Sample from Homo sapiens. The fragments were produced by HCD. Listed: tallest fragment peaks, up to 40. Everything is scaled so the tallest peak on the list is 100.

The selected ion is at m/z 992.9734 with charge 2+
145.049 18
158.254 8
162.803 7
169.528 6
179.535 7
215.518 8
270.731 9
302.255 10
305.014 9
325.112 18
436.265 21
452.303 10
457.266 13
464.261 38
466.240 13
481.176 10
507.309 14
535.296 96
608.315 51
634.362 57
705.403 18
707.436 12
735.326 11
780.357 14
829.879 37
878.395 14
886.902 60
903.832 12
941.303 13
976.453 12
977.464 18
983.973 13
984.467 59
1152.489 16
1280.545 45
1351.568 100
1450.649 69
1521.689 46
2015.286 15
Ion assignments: y3 = 466.240, y5 = 608.315, y7 = 780.357, y10 = 1152.489, y11 = 1280.545, y12 = 1351.568, y13 = 1450.649, y14 = 1521.689, y15 2+ = 829.879, y16 2+ = 886.902, b4 = 464.261, b5 = 535.296, b6 = 634.362, b7 = 705.403, y16-NH3 2+ = 878.395, a4 = 436.265, precursor-H2O 2+ = 983.973, precursor-NH3 2+ = 984.467
Suggested sequence: LVNHAVAQNEEGDAAYQR (very strong)
Elemental formula: C83H129N27O30 | Precursor error: -3.8 ppm | Observed mass: 1983.932 Da